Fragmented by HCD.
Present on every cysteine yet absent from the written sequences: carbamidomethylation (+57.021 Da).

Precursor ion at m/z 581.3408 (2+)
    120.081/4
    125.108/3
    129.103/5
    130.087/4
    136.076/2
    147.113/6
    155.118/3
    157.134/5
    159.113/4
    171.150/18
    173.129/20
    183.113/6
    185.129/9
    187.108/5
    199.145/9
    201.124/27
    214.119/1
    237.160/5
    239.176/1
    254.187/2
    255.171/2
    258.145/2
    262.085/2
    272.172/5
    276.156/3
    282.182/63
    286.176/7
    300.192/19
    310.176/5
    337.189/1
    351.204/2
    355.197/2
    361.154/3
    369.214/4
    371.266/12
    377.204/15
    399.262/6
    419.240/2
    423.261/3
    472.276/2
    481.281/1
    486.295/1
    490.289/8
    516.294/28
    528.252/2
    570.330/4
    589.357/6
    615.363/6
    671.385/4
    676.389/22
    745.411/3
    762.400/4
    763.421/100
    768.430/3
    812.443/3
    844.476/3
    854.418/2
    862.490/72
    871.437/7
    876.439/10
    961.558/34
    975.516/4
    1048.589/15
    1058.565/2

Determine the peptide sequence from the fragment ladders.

Precursor m/z = 581.3408, charge = 2+, neutral mass = 1160.667 Da.

y ions in order from the C-terminus, measured from water plus a proton (19.018):
y1 147.113: +128.095 = K
y2 276.156: +129.043 = E
y3 377.204: +101.048 = T
y4 490.289: +113.085 = L/I
y5 589.357: +99.068 = V
y6 676.389: +87.032 = S
y7 763.421: +87.032 = S
y8 862.490: +99.069 = V
y9 961.558: +99.068 = V
y10 1048.589: +87.031 = S
Remainder from the last y ion to MH+: 113.09 = L/I

b ladder, read from the N-terminal end, beginning with a proton (1.007):
b2 201.124: +200.117 = a mass that would fit L/I + S, or T + V
b3 300.192: +99.068 = V
b4 399.262: +99.070 = V
b5 486.295: +87.033 = S

For the matched peptide, LSVVSSVLTEK, the calculated mass is 1160.665 Da. The ladders do not distinguish L from I.

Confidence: 0.99
Fragment matches: {"y1-H2O": 129.103, "y1-NH3": 130.087, "y1": 147.113, "int. SV-CO": 159.113, "int. VV-CO": 171.150, "a2": 173.129, "b2-H2O": 183.113, "int. SV": 187.108, "int. VV": 199.145, "b2": 201.124, "y2-H2O": 258.145, "y2": 276.156, "b3-H2O": 282.182, "y5-H2O++": 286.176, "b3": 300.192, "a4": 371.266, "y3": 377.204, "b4": 399.262, "y4-H2O": 472.276, "y9++": 481.281, "b5": 486.295, "y4": 490.289, "y5": 589.357, "y6": 676.389, "y7-H2O": 745.411, "y7": 763.421, "y8-H2O": 844.476, "y8": 862.490, "y9": 961.558, "y10": 1048.589}